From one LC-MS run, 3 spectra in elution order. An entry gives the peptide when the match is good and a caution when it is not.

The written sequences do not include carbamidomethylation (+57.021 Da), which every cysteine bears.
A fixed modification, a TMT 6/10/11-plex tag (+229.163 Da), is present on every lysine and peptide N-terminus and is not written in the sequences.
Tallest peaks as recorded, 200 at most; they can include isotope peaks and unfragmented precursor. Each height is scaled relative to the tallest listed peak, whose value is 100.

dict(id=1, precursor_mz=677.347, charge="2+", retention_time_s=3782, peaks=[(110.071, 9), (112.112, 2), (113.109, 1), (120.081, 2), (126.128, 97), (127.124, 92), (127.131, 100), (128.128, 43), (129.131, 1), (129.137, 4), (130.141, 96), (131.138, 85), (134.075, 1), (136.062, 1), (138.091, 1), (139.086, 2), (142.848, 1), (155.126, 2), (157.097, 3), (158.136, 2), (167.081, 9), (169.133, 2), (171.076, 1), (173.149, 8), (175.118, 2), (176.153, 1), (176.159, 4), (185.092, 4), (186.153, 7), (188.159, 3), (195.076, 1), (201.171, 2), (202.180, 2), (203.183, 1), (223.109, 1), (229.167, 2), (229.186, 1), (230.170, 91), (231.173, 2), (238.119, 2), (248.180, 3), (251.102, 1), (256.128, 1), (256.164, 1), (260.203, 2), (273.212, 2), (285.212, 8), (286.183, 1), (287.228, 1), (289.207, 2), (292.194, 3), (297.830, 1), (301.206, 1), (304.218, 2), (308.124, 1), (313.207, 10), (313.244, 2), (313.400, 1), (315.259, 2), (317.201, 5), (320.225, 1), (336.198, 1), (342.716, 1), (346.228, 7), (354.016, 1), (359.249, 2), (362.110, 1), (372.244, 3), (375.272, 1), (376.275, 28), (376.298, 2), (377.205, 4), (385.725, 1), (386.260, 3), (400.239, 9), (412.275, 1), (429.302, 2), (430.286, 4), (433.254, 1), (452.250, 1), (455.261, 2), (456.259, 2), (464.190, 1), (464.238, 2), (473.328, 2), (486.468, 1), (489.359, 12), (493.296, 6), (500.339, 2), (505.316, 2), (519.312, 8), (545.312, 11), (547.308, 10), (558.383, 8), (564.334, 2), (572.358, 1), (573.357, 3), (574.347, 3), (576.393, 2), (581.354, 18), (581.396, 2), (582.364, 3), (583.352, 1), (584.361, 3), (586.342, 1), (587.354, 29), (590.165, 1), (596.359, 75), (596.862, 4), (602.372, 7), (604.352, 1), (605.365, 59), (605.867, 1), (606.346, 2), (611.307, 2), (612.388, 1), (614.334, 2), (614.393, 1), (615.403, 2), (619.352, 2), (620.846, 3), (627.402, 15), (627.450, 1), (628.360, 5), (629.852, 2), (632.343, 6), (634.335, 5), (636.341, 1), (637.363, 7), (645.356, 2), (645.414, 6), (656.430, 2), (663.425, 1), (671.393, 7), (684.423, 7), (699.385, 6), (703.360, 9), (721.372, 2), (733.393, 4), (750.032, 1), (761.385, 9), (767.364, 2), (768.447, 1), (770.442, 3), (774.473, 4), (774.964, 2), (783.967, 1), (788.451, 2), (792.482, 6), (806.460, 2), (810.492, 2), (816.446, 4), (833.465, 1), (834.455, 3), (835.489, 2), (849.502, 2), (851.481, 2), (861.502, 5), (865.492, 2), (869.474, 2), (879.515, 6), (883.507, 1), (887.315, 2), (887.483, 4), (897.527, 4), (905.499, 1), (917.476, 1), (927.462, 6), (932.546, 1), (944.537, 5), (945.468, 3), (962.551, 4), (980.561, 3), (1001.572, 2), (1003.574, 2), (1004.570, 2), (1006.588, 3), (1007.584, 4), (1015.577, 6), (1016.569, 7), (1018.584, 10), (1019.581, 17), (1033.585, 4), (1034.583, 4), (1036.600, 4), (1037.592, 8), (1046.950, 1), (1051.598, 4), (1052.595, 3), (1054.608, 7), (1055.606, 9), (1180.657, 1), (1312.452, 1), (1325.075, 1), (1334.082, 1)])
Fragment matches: 120.081 immonium F, 126.128 tag reporter, 127.124 tag reporter, 127.131 tag reporter, 128.128 tag reporter, 129.131 tag reporter, 129.137 tag reporter, 130.141 tag reporter, 131.138 tag reporter, 230.170 cleaved tag, 231.173 cleaved tag isotope, 359.249 y1-NH3, 376.275 y1, 377.205 b1, 400.239 b2-CH4SO, 464.238 b2, 489.359 y2, 547.308 b3-CH4SO, 558.383 y3-H2O, 576.393 y3, 611.307 b3, 628.360 p-H3PO4^2+, 645.414 y4-H3PO4, 767.364 b5-H3PO4, 792.482 y5-H3PO4, 879.515 y6-H3PO4
Top candidate: M(ox)SFS(ph)SLK
P(correct): 45%
Other contenders: M(ox)SFSS(ph)LK [40%]
Localization is not certain.
Observed mass: 1352.679 Da

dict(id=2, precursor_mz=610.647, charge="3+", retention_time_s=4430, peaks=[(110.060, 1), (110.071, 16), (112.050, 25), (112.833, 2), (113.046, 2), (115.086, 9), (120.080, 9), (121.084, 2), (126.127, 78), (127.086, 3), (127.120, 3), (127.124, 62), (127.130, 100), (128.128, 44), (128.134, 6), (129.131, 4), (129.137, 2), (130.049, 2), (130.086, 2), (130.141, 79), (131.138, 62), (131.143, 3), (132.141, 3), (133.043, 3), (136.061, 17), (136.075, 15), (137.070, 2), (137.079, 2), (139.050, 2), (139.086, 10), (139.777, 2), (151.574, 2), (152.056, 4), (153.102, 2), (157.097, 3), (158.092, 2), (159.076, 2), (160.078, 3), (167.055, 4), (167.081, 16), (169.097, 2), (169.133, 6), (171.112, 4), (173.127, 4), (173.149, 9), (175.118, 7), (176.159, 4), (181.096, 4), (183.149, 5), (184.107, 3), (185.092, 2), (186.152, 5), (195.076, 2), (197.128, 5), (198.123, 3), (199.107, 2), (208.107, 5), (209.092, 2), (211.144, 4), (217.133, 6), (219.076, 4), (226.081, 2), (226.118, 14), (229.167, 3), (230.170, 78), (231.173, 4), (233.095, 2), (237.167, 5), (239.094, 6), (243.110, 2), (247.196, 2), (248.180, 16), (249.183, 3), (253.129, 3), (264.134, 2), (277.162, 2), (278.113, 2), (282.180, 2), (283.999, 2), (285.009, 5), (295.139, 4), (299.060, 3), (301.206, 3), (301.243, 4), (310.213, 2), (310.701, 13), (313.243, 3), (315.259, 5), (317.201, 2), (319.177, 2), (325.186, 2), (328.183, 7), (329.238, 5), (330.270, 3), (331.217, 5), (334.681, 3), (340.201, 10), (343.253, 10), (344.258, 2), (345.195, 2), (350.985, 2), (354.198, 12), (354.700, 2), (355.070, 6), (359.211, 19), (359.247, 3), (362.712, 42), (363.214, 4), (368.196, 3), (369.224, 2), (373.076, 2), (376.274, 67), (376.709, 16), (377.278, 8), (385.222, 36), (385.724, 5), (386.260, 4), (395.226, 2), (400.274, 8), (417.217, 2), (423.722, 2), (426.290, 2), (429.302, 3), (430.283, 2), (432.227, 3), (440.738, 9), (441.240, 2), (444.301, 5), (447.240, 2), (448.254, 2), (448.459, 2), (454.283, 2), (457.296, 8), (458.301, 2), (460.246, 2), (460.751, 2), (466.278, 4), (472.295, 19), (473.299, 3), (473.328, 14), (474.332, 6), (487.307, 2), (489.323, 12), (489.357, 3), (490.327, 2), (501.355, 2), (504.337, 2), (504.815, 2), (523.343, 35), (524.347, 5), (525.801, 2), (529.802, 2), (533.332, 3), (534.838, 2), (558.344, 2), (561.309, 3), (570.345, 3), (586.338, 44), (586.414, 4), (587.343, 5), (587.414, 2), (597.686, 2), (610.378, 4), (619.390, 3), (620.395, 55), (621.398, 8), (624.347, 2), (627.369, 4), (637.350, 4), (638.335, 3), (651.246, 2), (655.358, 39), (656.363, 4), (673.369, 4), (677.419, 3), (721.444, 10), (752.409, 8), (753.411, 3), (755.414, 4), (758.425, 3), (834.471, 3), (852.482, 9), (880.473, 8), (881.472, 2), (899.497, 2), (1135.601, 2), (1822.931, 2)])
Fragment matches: 120.080 immonium F, 121.084 immonium F isotope, 126.127 tag reporter, 127.120 tag reporter, 127.124 tag reporter, 127.130 tag reporter, 128.128 tag reporter, 128.134 tag reporter, 129.131 tag reporter, 129.137 tag reporter, 130.141 tag reporter, 131.138 tag reporter, 131.143 tag reporter, 132.141 tag reporter isotope, 230.170 cleaved tag, 231.173 cleaved tag isotope, 310.701 y3^2+, 331.217 a1, 359.211 b1, 359.247 y1-NH3, 376.274 y1, 377.278 y1 isotope, 444.301 a2, 454.283 b2-H2O, 472.295 b2, 473.299 b2 isotope, 523.343 y2, 524.347 y2 isotope, 558.344 a3, 586.338 b3, 587.343 b3 isotope, 620.395 y3, 621.398 y3 isotope, 655.358 b4-H3PO4, 656.363 b4-H3PO4 isotope, 721.444 y4, 752.409 b5-H3PO4, 753.411 b5-H3PO4 isotope, 834.471 y5-H2O, 852.482 y5, 880.473 b6-H3PO4, 881.472 b6-H3PO4 isotope
Top candidate: ELNS(ph)PQMTPFK
P(correct): 99%
PTMs: phosphorylation on S4 | Elemental formula: C73[13C]8H131N16[15N]2O25PS | Backbone bonds with an ion: 8 of 10 | Observed mass: 1828.919 Da

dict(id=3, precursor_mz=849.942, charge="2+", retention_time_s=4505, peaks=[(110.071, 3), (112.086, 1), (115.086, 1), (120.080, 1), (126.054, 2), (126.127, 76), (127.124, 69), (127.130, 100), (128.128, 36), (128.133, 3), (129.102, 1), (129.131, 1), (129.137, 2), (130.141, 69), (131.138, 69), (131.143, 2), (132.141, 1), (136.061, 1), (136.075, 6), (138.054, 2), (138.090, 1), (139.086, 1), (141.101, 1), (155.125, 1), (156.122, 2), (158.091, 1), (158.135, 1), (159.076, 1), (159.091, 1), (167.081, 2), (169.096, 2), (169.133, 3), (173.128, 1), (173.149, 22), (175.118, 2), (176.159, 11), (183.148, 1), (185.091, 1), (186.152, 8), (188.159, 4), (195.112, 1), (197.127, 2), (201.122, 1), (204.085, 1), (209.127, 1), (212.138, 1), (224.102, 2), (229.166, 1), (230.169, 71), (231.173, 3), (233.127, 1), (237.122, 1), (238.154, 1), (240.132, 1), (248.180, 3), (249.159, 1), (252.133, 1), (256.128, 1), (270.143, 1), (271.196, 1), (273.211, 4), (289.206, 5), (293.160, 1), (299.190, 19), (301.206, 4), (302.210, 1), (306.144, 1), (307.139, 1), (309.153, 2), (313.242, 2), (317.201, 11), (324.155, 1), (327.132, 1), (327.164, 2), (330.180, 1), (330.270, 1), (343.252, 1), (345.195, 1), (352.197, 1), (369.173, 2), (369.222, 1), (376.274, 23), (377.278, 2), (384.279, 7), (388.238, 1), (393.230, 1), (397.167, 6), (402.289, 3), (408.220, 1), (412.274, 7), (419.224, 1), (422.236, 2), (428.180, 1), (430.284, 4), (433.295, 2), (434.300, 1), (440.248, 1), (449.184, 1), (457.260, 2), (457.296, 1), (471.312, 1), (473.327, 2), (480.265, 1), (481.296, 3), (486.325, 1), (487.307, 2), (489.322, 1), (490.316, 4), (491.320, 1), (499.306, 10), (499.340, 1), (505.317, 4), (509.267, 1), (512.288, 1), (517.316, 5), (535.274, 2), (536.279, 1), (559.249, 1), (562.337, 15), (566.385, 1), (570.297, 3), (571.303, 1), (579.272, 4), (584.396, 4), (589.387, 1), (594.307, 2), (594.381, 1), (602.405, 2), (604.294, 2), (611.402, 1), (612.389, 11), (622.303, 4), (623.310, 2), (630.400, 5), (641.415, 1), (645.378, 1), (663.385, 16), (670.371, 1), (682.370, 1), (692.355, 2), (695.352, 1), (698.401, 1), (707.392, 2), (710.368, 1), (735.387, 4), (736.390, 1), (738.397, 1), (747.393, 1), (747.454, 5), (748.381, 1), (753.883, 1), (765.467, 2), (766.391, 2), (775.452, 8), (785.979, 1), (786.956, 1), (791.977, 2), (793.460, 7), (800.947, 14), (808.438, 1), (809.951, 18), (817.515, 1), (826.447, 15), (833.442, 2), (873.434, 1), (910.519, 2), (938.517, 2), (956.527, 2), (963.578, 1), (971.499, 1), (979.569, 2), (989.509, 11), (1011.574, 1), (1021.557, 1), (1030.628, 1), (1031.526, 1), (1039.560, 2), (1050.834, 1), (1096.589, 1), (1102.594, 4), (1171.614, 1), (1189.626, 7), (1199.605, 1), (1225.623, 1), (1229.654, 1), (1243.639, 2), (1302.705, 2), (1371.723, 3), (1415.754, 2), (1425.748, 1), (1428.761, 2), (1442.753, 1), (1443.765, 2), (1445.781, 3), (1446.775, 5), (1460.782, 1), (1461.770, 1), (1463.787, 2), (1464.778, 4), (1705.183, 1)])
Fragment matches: 126.127 tag reporter, 127.124 tag reporter, 127.130 tag reporter, 128.128 tag reporter, 128.133 tag reporter, 129.131 tag reporter, 129.137 tag reporter, 130.141 tag reporter, 131.138 tag reporter, 131.143 tag reporter, 132.141 tag reporter isotope, 136.075 immonium Y, 230.169 cleaved tag, 231.173 cleaved tag isotope, 369.173 a1, 376.274 y1, 377.278 y1 isotope, 397.167 b1, 412.274 b2-H3PO4, 428.180 internal-YYT, 487.307 y2-H2O, 499.306 b3-H3PO4, 505.317 y2, 562.337 y3, 579.272 b3-H2O, 612.389 b4-H3PO4, 645.378 y4-H2O, 663.385 y4, 682.370 a4, 692.355 b4-H2O, 710.368 b4, 775.452 b5-H3PO4, 800.947 p-H3PO4^2+, 808.438 y5-H2O, 826.447 y5, 873.434 b5, 938.517 b6-H3PO4, 971.499 y6-H2O, 989.509 y6, 1039.560 b7-H3PO4, 1096.589 b8-H3PO4, 1102.594 y7, 1171.614 y8-H2O, 1189.626 y8, 1225.623 b9-H3PO4, 1302.705 y9
Top candidate: S(ph)ISLYYTGEK
P(correct): 99%
PTMs: phosphorylation on S1 | Elemental formula: C69[13C]8H122N13[15N]2O25P | Backbone bonds with an ion: 9 of 9 | Observed mass: 1697.869 Da

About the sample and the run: In terms of species, the sample is from Homo sapiens. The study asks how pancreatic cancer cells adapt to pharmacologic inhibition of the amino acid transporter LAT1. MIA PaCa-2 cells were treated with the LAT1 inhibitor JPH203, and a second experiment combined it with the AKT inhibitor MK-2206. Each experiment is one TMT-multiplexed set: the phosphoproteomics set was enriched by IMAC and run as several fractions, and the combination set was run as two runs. Cell lysates digested, labelled with tandem mass tags, phosphopeptides enriched by immobilized metal affinity chromatography (stepwise elution fractions); LC-MS/MS on a Q Exactive with MS2-based TMT quantitation. Cleavage enzyme: trypsin. The spectra were recorded on Q Exactive.